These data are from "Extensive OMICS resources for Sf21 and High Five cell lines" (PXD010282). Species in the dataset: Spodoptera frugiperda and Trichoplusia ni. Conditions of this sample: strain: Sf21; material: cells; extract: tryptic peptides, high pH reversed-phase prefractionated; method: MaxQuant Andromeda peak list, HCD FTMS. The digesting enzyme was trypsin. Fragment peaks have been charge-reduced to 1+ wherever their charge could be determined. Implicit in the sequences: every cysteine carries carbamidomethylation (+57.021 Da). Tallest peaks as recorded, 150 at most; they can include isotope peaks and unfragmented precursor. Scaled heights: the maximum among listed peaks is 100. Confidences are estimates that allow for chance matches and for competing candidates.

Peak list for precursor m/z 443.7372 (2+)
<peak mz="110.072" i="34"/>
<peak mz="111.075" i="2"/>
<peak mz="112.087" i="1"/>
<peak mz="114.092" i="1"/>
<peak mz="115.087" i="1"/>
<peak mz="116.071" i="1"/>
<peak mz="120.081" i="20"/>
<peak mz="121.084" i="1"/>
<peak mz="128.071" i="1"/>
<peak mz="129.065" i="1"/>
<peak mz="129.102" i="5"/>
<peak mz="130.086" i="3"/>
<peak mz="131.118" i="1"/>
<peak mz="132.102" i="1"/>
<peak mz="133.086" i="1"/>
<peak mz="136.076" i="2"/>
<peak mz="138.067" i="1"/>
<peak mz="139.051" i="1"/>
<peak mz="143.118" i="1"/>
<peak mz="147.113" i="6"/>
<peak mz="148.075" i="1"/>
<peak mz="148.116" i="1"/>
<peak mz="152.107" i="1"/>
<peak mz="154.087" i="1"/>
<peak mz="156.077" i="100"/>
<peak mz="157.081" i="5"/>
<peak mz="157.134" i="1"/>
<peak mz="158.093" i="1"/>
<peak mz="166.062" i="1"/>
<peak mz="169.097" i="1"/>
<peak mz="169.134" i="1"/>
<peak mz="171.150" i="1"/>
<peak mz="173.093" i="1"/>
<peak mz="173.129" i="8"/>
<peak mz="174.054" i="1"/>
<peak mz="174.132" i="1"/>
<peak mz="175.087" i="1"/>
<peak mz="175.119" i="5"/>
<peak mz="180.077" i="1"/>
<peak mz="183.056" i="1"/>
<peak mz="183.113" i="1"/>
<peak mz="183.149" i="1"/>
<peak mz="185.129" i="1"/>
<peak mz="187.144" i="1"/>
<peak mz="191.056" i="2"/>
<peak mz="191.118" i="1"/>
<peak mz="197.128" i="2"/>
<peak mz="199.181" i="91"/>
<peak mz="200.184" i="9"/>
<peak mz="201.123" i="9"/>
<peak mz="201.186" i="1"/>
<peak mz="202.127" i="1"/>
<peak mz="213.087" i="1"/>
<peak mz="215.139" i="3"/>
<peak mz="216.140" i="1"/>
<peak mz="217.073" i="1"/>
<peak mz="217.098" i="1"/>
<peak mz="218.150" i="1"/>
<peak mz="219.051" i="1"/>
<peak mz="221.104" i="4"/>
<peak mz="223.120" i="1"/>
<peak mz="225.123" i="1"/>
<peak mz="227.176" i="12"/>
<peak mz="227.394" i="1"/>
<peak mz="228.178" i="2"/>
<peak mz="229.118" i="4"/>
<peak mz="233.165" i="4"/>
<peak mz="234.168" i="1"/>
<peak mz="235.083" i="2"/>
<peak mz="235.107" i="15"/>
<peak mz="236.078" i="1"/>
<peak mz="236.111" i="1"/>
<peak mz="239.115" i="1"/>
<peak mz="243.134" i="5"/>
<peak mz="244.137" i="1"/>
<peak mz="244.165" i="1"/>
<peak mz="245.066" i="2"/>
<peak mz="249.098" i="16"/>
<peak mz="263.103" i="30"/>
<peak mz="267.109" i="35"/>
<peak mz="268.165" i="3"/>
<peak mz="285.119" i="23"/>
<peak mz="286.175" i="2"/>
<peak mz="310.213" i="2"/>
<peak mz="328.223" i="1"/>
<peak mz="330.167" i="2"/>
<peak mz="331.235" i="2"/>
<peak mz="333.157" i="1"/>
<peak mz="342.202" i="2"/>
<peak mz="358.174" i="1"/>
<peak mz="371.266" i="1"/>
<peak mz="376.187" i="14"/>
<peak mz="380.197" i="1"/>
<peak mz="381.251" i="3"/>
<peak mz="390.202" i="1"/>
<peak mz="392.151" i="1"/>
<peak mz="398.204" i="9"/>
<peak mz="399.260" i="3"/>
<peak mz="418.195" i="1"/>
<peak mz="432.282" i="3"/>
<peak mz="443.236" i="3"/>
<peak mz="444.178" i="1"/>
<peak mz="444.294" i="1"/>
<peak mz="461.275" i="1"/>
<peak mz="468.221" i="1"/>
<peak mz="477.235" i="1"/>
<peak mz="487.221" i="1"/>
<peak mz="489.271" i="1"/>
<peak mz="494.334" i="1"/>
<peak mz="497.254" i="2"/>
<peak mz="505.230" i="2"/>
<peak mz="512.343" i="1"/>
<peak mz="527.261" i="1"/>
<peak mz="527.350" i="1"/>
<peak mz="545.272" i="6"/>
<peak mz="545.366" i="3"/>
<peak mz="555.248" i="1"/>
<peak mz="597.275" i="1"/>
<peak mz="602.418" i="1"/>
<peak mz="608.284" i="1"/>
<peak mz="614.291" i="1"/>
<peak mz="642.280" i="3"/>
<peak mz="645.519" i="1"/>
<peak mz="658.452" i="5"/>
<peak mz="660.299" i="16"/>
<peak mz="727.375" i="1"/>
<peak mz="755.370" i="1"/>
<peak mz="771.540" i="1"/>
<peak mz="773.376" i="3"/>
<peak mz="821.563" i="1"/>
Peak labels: 156.077 [y1], 199.181 [a2], 267.109 [y2-H2O], 110.072 [immonium H], 263.103 [internal DF], 285.119 [y2], 120.081 [immonium F], 660.299 [y5], 235.107 [internal DF-CO], 376.187 [internal IDF], 227.176 [b2], 200.184 [a2 isotope], 398.204 [y3], 201.123 [internal ID-CO], 545.272 [y4], 157.081 [y1 isotope], 243.134 [internal LE], 229.118 [internal ID], 773.376 [y6], 215.139 [internal LE-CO], 228.178 [b2 isotope], 505.230 [internal DFLE], 342.202 [b3], 111.075 [immonium H isotope], 236.111 [internal DF-CO isotope], 121.084 [immonium F isotope], 380.197 [y3-H2O], 390.202 [internal FLE], 244.137 [internal LE isotope], 225.123 [internal LE-H2O], 461.275 [a4], 202.127 [internal ID-CO isotope], 755.370 [y6-H2O], 489.271 [b4], 138.067 [y1-H2O], 201.186 [a2 2nd isotope], 527.261 [y4-H2O], 216.140 [internal LE-CO isotope]
Top candidate: LIDFLEH - secure
Modified residues: none; Chemical formula: C42H63N9O12; Theoretical neutral mass: 885.4596 Da; Bond coverage: 6 of 6; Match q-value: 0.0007; Neutral mass: 885.460 Da